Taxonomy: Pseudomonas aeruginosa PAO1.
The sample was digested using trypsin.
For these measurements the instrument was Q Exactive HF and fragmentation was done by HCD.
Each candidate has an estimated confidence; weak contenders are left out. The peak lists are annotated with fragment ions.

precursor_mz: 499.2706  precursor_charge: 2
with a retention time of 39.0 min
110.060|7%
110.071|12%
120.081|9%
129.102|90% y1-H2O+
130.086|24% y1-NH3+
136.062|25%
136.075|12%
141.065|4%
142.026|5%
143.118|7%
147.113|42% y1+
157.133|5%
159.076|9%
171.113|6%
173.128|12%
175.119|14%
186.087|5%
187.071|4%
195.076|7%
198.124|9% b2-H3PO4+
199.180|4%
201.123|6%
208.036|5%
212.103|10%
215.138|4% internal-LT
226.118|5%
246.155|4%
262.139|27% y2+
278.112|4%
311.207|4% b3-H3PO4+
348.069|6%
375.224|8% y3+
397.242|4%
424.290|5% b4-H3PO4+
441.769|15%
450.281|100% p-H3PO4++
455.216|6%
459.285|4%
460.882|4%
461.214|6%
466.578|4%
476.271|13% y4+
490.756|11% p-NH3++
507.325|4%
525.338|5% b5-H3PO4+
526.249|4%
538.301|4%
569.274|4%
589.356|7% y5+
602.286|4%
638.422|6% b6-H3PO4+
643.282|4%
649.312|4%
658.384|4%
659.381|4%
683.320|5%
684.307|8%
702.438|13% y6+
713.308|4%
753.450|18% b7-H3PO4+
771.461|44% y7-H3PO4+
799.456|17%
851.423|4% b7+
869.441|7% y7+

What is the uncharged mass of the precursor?
Evaluating 2 × (m/z − 1.00728) gives 996.527 Da.

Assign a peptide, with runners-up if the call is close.
KS(+79.97)ILTIDK
Match confidence: confident, 99%
Next best: none in contention

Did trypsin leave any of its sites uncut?
Missed sites: 1, after K1.

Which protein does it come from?
HotDog ACOT-type domain-containing protein (PA0449, Q9I669), residues 138 to 145.